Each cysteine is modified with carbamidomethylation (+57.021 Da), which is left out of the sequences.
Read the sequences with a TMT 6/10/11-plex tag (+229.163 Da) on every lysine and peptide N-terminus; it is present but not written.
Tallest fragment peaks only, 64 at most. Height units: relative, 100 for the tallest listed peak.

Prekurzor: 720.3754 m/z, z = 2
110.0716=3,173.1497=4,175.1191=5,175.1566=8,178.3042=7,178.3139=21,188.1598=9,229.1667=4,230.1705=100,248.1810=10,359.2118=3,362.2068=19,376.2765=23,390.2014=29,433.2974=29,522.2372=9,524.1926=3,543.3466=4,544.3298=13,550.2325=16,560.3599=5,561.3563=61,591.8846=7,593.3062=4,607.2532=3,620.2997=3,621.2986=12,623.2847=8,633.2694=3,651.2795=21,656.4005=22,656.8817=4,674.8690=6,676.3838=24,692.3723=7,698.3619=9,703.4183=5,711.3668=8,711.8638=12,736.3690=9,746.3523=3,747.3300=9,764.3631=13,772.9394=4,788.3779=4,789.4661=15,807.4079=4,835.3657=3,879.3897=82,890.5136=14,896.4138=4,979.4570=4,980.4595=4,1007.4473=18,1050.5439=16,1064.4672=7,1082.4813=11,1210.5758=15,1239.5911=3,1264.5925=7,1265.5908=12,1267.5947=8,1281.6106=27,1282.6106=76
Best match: CCTLDQGK [firm]
PTMs: only the fixed ones
Elemental formula: C53[13C]8H104N14[15N]2O19S2
Observed mass: 1438.736 Da
Stretches of unproven order: none
Ions assigned:
110.0716=3 ?,173.1497=4 ?,175.1191=5 ?,175.1566=8 ?,178.3042=7 ?,178.3139=21 ?,188.1598=9 ?,229.1667=4 ?,230.1705=100 intact tag,248.1810=10 ?,359.2118=3 ?,362.2068=19 a1+,376.2765=23 y1+,390.2014=29 b1+,433.2974=29 y2+,522.2372=9 a2+,524.1926=3 ?,543.3466=4 y3-H2O+,544.3298=13 y3-NH3+,550.2325=16 b2+,560.3599=5 ?,561.3563=61 y3+,591.8846=7 ?,593.3062=4 ?,607.2532=3 ?,620.2997=3 ?,621.2986=12 ?,623.2847=8 a3+,633.2694=3 b3-H2O+,651.2795=21 b3+,656.4005=22 ?,656.8817=4 ?,674.8690=6 ?,676.3838=24 y4+,692.3723=7 ?,698.3619=9 ?,703.4183=5 ?,711.3668=8 parent-H2O++,711.8638=12 parent-NH3++,736.3690=9 a4+,746.3523=3 b4-H2O+,747.3300=9 ?,764.3631=13 b4+,772.9394=4 ?,788.3779=4 ?,789.4661=15 y5+,807.4079=4 ?,835.3657=3 ?,879.3897=82 b5+,890.5136=14 y6+,896.4138=4 ?,979.4570=4 a6+,980.4595=4 a6+ 13C,1007.4473=18 b6+,1050.5439=16 y7+,1064.4672=7 b7+,1082.4813=11 ?,1210.5758=15 ?,1239.5911=3 ?,1264.5925=7 ?,1265.5908=12 ?,1267.5947=8 ?,1281.6106=27 ?,1282.6106=76 ?

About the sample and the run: The sample was taken from Arabidopsis thaliana. Sample conditions: strain: Col-4; material: seedlings; genotype: wild type; medium: half-strength Murashige and Skoog, 1% sucrose, agar; fraction: 5. Digestion enzyme: trypsin. For these measurements the instrument was Orbitrap Fusion Lumos and fragmentation was done by HCD.